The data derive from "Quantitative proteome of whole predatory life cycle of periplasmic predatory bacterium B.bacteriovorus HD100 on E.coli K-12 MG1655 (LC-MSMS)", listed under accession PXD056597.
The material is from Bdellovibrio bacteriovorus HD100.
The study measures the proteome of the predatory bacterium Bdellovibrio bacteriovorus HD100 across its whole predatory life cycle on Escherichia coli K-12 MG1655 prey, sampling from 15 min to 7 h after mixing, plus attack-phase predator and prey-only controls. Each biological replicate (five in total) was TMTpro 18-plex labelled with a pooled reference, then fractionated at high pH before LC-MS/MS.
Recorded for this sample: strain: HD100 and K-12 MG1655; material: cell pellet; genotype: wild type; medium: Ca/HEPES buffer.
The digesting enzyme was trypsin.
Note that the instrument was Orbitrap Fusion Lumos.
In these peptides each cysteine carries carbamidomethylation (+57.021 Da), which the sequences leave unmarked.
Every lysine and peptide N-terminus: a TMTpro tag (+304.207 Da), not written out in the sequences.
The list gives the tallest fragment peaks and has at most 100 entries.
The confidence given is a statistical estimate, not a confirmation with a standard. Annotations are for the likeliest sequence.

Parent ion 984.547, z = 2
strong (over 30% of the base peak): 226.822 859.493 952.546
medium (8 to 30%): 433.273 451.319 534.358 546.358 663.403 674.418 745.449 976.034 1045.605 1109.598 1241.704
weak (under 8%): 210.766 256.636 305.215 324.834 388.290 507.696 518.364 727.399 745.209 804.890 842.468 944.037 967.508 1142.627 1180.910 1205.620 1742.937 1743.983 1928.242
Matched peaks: [(451.319, "y_1"), (727.399, "y_3"), (1109.598, "y_6"), (433.273, "b_1"), (546.358, "b_2"), (674.418, "b_3"), (745.449, "b_4"), (859.493, "b_5"), (1142.627, "b_7"), (1241.704, "b_8"), (534.358, "y_2-CH4SO"), (663.403, "y_3-CH4SO"), (1045.605, "y_6-CH4SO"), (1205.620, "y_7-H2O"), (842.468, "b_5-NH3"), (518.364, "a_2"), (952.546, "precursor-CH4SO^2"), (976.034, "precursor-NH3^2"), (305.215, "intact tag")]
Candidate: QLQANPWVEM(ox)K (0.99)
Modified residues: oxidation on M10; Calculated monoisotopic mass: 1967.0796 Da; Matched intensity: 63%; Bonds covered: 8 of 10; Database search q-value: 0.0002; Organism: Bdellovibrio bacteriovorus; Precursor neutral mass: 1967.079 Da; Order taken from the database: P6-W7, E9-M10